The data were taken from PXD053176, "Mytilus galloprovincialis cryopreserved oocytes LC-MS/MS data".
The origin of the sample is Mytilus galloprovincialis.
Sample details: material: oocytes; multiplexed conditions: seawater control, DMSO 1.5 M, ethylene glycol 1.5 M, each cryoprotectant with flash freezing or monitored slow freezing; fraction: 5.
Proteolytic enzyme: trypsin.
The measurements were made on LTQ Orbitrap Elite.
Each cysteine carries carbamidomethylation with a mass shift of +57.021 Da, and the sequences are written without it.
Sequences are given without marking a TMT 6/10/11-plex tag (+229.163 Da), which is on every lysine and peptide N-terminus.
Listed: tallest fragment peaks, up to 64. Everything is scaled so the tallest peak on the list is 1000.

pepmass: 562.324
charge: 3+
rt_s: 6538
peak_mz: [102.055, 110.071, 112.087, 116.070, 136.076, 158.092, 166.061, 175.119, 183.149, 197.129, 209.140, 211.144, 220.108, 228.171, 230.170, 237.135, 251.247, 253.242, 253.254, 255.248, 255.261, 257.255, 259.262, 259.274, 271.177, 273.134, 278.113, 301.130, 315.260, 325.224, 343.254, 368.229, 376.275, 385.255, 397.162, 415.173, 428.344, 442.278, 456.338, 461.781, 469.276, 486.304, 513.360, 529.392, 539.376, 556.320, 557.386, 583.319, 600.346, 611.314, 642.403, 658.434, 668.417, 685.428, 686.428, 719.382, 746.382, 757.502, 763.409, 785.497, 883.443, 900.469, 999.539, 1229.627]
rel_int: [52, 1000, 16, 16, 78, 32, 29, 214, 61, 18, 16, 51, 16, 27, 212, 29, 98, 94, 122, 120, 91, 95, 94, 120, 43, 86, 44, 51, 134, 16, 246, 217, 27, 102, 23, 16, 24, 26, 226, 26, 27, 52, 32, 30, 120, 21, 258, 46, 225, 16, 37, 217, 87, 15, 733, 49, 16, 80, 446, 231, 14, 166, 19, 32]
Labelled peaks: 175.119 -> y(1), 385.255 -> y(3), 486.304 -> y(4), 600.346 -> y(5), 763.409 -> y(6), 900.469 -> y(7), 999.539 -> y(8), 1229.627 -> y(10), 343.254 -> b(1), 456.338 -> b(2), 557.386 -> b(3), 686.428 -> b(4), 785.497 -> b(5), 461.781 -> b(6) 2+, 158.092 -> y(1)-NH3, 271.177 -> y(2)-NH3, 368.229 -> y(3)-NH3, 469.276 -> y(4)-NH3, 583.319 -> y(5)-NH3, 746.382 -> y(6)-NH3, 883.443 -> y(7)-NH3, 539.376 -> b(3)-H2O, 668.417 -> b(4)-H2O, 315.260 -> a(1), 428.344 -> a(2), 529.392 -> a(3), 658.434 -> a(4), 757.502 -> a(5), 556.320 -> precursor-H2O 3+, 183.149 -> int(PL-CO), 209.140 -> int(VH-CO), 211.144 -> int(PL), 237.135 -> int(VH), 273.134 -> int(HY-CO), 278.113 -> int(YN), 301.130 -> int(HY), 415.173 -> int(HYN), 102.055 -> E immonium, 110.071 -> H immonium, 112.087 -> R-NH3 immonium, 136.076 -> Y immonium, 230.170 -> cleaved tag
Candidate: ILTEVHYNTPLR (confident)
Formula: C74[13C]4H126N19[15N]O21
Calculated mass: 1683.9511 Da
From protein: NADH dehydrogenase [ubiquinone] 1 alpha subcomplex subunit 11 (MGAL_10B031310, A0A8B6EXL9)
Organism: Mytilus galloprovincialis
Precursor neutral mass: 1683.950 Da